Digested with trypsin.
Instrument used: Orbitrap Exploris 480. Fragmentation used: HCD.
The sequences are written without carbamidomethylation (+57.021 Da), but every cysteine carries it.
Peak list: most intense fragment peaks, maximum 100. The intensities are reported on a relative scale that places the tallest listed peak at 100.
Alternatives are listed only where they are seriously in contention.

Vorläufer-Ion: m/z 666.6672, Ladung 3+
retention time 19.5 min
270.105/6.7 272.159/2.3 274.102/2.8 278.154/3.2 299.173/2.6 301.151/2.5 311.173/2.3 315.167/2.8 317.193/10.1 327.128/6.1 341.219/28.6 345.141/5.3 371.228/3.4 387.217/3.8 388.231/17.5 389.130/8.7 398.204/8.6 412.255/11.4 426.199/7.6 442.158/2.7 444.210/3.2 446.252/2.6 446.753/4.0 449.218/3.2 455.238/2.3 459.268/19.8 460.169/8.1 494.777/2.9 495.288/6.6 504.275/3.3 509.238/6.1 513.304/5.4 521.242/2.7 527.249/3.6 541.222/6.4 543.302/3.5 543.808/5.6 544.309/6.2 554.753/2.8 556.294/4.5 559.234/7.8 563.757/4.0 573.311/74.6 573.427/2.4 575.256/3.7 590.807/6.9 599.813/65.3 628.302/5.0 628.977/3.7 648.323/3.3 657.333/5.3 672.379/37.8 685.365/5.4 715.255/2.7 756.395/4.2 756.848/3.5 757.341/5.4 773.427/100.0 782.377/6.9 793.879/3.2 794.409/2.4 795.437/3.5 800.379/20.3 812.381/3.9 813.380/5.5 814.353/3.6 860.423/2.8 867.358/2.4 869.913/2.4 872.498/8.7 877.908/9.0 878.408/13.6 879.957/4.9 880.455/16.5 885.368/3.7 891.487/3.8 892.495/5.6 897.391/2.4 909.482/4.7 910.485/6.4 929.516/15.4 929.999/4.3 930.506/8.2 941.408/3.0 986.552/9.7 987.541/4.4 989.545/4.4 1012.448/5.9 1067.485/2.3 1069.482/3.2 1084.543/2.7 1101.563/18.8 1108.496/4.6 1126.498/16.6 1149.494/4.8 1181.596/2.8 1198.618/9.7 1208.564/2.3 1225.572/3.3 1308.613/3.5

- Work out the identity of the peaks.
    317.19 y3 +AAR
  388.23 y4 +A
  459.27 y5 +A
  573.31 y6 +N
  672.38 y7 +V
  773.43 y8 +T
  387.22 y8^2
  872.50 y9 +V
  929.52 y10 +G
  1101.56 y12 +N[+0.9840]G
  1198.62 y13 +P
  599.81 y13^2
  657.33 y14^2 +D
  793.88 y17^2 +TGD
  628.98 y20^3 +QVA
  341.22 b3 +IQV
  412.26 b4 +A
  513.30 b5 +T
  800.38 b8 +GDD
  1069.48 b11 +PN[+0.9840]G
  1126.50 b12 +G
  1225.57 b13 +V
  756.40 y8-NH3
  1084.54 y12-NH3
  1181.60 y13-NH3
  590.81 y13-H2O^2
  648.32 y14-H2O^2
  495.29 b5-H2O
  1108.50 b12-H2O
  1308.61 b14-H2O
  272.16 int. VAT
  274.10 int. TGD
  299.17 int. QVA
  315.17 int. TVN
  327.13 int. PN[+0.9840]GG
  345.14 int. ATGD
  389.13 int. TGDD
  426.20 int. PN[+0.9840]GGV
  527.25 int. PN[+0.9840]GGVT

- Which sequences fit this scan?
  IQVATGDDPN[+0.9840]GGVTVNAAAAR (prob. 98%)